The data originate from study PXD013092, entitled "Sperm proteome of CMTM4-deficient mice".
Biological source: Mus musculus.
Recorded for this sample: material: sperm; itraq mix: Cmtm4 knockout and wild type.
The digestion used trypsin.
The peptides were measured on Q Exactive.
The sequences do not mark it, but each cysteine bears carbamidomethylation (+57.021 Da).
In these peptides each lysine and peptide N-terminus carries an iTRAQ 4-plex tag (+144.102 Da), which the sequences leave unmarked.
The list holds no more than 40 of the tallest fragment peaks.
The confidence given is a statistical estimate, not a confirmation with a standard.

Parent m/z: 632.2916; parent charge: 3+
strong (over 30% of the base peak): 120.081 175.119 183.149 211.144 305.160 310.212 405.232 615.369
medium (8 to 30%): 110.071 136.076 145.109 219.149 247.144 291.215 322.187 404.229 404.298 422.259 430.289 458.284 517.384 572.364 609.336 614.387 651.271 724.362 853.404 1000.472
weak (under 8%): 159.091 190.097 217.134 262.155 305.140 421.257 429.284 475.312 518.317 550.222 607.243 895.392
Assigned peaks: 120.081 is F immonium, 145.109 is intact tag, 175.119 is y1, 305.140 is b1, 305.160 is y2-17, 322.187 is y2, 550.222 is b4, 609.336 is y5, 651.271 is b5, 724.362 is y6, 853.404 is y7, 895.392 is b7, 1000.472 is y8
Candidate sequences: {"CMGGTPFFEDSSLFR": "firm"}
Precursor mass error: +1.0 ppm; Matched intensity: 35%; Organism: Mus musculus; Neutral mass: 1893.853 Da; Residues the ladder does not order: M2-G4, P6-F7, S11-L13